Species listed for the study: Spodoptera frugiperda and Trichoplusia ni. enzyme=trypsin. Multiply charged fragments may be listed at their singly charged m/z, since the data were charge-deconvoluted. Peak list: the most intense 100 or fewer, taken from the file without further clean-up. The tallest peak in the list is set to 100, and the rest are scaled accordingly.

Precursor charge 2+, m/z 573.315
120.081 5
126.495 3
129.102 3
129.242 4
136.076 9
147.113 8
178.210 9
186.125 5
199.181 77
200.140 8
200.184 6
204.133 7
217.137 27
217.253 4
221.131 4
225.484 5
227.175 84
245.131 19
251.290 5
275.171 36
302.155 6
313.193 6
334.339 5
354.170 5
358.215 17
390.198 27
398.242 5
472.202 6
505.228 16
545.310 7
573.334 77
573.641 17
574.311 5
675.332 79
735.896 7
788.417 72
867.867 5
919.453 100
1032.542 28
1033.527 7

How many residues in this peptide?
Number of residues: 11.

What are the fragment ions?
147.113: y1 +K | 204.133: y2 +G | 275.171: y3 +A | 390.198: y4 +N[Deamidated] | 505.228: y5 +D | 675.332: y7 +GL | 788.417: y8 +L | 919.453: y9 +M | 1032.542: y10 +L | 227.175: b2 +IL | 358.215: b3 +M | 129.102: y1-18 | 186.125: y2-18 | 199.181: a2 | 217.137: internal LM-28 | 245.131: internal LM | 302.155: internal MLG | 200.184: a2 isotope

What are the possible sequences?
ILMLGLDN[Deamidated]AGK [0.99]

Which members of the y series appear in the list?
y1, y2, y3, y4, y5, y7, y8, y9 and y10.

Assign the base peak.
At m/z 919.453 the ion is y9, which denotes the last 9 residues (MLGLDNAGK), charge 1+.

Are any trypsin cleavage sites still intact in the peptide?
None present.